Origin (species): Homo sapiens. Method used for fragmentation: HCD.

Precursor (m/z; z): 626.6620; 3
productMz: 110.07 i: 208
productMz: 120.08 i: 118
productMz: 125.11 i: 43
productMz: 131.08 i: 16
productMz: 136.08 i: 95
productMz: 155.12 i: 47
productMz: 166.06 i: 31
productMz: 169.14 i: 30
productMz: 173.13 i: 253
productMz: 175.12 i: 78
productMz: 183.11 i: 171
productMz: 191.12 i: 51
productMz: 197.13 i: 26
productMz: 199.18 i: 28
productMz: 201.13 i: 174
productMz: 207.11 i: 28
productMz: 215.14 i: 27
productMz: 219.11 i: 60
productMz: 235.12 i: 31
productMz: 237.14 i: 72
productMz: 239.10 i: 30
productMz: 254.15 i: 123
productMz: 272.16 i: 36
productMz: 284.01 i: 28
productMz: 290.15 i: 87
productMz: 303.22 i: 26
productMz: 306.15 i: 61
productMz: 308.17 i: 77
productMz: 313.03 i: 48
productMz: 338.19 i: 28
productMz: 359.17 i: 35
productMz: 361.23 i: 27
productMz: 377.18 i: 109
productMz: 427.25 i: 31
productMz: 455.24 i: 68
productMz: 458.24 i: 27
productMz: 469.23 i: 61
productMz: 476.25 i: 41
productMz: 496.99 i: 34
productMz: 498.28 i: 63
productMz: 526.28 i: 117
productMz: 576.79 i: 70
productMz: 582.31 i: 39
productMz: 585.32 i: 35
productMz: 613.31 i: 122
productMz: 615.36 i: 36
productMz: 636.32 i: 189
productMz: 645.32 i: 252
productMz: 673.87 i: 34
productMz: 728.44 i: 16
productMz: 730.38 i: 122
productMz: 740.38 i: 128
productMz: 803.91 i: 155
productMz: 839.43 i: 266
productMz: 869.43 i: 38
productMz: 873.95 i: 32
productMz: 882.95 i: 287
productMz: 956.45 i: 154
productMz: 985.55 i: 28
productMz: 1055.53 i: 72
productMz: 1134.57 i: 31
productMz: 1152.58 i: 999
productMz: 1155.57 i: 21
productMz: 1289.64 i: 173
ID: LSAFAVHPVSEGTLMYR (confidence 0.99)
Modified residues: none
Chemical formula: C85H132N22O24S
Monoisotopic mass: 1876.9506 Da
Protein match: Chondroitin sulfate glucuronyltransferase (CHPF2, Q9P2E5)
Observed mass: 1876.964 Da
Residues whose order the peaks leave open: A5-V6, G12-T13
Ions assigned:
175.12: y1
338.19: y2
469.23: y3
582.31: y4
740.38: y6
869.43: y7
956.45: y8
1055.53: y9
1152.58: y10
576.79: y10(2+)
1289.64: y11
645.32: y11(2+)
730.38: y13(2+)
803.91: y14(2+)
839.43: y15(2+)
882.95: y16(2+)
201.13: b2
272.16: b3
1134.57: y10-18
636.32: y11-18(2+)
873.95: y16-18(2+)
183.11: b2-18
254.15: b3-18
173.13: a2
169.14: int PV-28
191.12: int AF-28
197.13: int PV
215.14: int TL
219.11: int AF
235.12: int HP
237.14: int VH
290.15: int AFA
306.15: int SAF
308.17: int AVH
377.18: int SAFA
455.24: int FAVH
110.07: imm H
120.08: imm F
136.08: imm Y